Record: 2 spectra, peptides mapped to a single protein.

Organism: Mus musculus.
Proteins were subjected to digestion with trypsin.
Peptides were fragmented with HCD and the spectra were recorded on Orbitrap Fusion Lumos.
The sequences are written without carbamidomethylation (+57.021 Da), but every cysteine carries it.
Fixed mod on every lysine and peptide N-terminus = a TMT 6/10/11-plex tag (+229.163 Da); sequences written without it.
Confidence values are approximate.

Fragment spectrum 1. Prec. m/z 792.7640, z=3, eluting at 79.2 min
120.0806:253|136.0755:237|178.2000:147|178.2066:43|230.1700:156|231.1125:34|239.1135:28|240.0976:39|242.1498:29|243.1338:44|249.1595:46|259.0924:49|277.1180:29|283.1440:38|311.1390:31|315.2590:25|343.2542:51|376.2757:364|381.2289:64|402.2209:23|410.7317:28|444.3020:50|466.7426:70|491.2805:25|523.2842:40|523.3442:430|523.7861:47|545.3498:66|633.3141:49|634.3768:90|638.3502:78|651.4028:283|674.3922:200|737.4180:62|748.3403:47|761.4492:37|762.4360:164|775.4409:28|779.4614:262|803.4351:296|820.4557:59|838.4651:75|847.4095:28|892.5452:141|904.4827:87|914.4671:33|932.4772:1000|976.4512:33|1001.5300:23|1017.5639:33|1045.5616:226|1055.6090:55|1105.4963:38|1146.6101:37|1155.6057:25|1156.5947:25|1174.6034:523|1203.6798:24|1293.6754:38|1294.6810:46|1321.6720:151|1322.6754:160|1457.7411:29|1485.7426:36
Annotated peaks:
b(6) 932.4772
b(8) 1174.6034
y(2) 523.3442
y(1) 376.2757
b(5) 803.4351
y(3) 651.4028
y(4) 779.4614
imm. F 120.0806
imm. Y 136.0755
b(7) 1045.5616
b(4) 674.3922
y(4)-NH3 762.4360
b(9) M+1 1322.6754
tag ion 230.1700
b(9) 1321.6720
y(5) 892.5452
y(3)-NH3 634.3768
a(6) 904.4827
b(3) 545.3498
y(6) 1055.6090
b(1) 343.2542
b(2) 444.3020
internal EE 259.0924
a(9) M+1 1294.6810
internal EI 243.1338
internal FY-CO 283.1440
a(9) 1293.6754
a(8) 1146.6101
y(4)-H2O 761.4492
a(7) 1017.5639
b(6)-H2O 914.4671
internal FY 311.1390
internal EF 277.1180
internal IQ 242.1498
a(5) 775.4409
b(8)-H2O 1156.5947
a(1) 315.2590
Candidates: {"ITTEEEIEFYIQQFK": 0.99}

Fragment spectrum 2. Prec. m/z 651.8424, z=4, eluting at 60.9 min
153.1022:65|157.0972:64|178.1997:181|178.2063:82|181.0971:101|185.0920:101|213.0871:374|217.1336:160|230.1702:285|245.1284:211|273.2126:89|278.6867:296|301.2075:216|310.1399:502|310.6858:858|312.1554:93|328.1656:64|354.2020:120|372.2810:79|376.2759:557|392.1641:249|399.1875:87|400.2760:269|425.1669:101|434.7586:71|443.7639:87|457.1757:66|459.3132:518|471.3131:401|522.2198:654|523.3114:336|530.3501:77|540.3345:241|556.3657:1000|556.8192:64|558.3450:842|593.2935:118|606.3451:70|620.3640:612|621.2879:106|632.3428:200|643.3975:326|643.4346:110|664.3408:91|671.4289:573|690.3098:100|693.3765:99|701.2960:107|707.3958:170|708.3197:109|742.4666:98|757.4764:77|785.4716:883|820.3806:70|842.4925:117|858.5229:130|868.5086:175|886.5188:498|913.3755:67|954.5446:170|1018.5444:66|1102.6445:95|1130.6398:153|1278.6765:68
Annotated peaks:
y(3)-CH4SO 556.3657
b(6) 785.4716
y(3)^2 310.6858
b(4) 558.3450
internal PPDPD 522.2198
y(3) 620.3640
b(5) 671.4289
y(1) 376.2759
y(2)-CH4SO 459.3132
internal PPD 310.1399
b(7) 886.5188
b(3) 471.3131
internal PD 213.0871
y(2) 523.3114
y(4)-CH4SO 643.3975
y(3)-CH4SO^2 278.6867
tag ion 230.1702
b(2) 400.2760
internal PFM(+15.99) 392.1641
b(4)-H2O 540.3345
b(1) 301.2075
internal PF 245.1284
y(10)-CH4SO^2 632.3428
b(7)-H2O 868.5086
y(4) 707.3958
y(7)-CH4SO 954.5446
internal PF-CO 217.1336
b(9) 1130.6398
a(7) 858.5229
y(4)^2 354.2020
a(5) 643.4346
internal PFM(+15.99)PPD 701.2960
internal PPDPDV 621.2879
internal SP 185.0920
internal PDPD 425.1669
y(5)-CH4SO 742.4666
a(9) 1102.6445
internal PDV 312.1554
y(10)^2 664.3408
a(1) 273.2126
internal PDVS 399.1875
a(2) 372.2810
a(6) 757.4764
a(4) 530.3501
internal M(+15.99)PPD 457.1757
y(7) 1018.5444
internal SP-CO 157.0972
Candidates: {"AVASLNTPFM(+15.99)PPDPDVSPM(+15.99)K": 0.99}

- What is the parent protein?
  Bifunctional epoxide hydrolase 2 (Ephx2, P34914).

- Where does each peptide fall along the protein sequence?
  AVASLNTPFMPPDPDVSPMK (352-371), ITTEEEIEFYIQQFK (440-454).

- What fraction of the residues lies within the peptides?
  A total of 35 of 554 residues (6%).